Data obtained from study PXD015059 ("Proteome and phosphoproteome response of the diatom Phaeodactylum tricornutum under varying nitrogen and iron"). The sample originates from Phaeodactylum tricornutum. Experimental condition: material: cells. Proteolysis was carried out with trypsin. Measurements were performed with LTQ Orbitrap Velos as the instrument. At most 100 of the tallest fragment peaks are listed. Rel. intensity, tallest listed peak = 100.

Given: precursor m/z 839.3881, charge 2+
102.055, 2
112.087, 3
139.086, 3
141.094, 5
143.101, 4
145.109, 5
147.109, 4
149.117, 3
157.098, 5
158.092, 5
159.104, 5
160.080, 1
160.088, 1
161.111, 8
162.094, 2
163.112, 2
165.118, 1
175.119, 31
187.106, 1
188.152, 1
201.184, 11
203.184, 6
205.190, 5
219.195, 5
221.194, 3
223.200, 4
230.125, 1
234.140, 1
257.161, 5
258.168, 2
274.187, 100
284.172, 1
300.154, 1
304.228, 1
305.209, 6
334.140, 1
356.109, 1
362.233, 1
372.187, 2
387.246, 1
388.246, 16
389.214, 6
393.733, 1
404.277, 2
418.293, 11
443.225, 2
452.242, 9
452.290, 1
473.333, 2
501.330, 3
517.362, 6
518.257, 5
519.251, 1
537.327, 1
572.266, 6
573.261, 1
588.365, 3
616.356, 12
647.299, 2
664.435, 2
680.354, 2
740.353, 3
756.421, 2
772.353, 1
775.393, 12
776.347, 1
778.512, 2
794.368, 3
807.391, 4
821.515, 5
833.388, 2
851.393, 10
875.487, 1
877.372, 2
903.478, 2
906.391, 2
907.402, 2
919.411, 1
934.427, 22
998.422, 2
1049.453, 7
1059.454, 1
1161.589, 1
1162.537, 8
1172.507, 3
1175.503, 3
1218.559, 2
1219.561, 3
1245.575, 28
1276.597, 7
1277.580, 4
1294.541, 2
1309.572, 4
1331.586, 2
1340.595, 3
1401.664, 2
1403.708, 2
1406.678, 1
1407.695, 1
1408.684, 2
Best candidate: (itraq8)-M(ox)LDM(ox)GFEEDVR, very high, 99%
Matched intensity: 46% | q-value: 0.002 | Protein match: RNA helicase (PTTT1_LOCUS46609, A0A8J9SVH6)
Peak annotations: y2 = 274.187, y1 = 175.119, y8-CH4SO = 934.427, b3-CH4SO = 616.356, y7 = 851.393, y10-CH4SO = 1162.537, y9-CH4SO = 1049.453, y3 = 389.214, y2-NH3 = 257.161, y1-NH3 = 158.092, y4 = 518.257, precursor-CH4SO^2 = 807.391, b2-CH4SO = 501.330, y6 = 794.368, immonium R-NH3 = 112.087, b9-CH4SO = 1340.595, y3-NH3 = 372.187, y5 = 647.299, immonium E = 102.055, b3 = 680.354, y8 = 998.422, int(GFE) = 334.140